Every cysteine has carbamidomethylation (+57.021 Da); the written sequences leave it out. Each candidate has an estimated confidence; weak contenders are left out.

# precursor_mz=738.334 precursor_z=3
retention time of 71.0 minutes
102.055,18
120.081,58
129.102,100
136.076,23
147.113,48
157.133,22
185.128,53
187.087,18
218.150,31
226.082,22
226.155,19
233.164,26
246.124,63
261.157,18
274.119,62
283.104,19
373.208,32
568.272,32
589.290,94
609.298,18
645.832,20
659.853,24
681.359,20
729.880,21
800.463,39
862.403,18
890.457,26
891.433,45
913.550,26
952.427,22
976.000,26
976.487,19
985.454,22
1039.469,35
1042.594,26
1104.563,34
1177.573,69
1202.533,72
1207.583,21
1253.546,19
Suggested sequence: ENGMTADIKEFDAEMQQQK 0.90
Cleavages seen: 4 of 18
Measured neutral mass: 2211.980 Da
Assigned peaks: y1-H2O = 129.102; F immonium = 120.081; y1 = 147.113; y17(2+) = 985.454; b2-H2O = 226.082; b3-H2O = 283.104; y10 = 1253.546; y7 = 862.403; a1 = 102.055

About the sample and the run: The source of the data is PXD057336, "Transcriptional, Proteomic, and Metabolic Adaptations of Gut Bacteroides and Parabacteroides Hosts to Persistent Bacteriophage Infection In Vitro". The digest was prepared with trypsin. Instrument and fragmentation method: Orbitrap Exploris 480, HCD.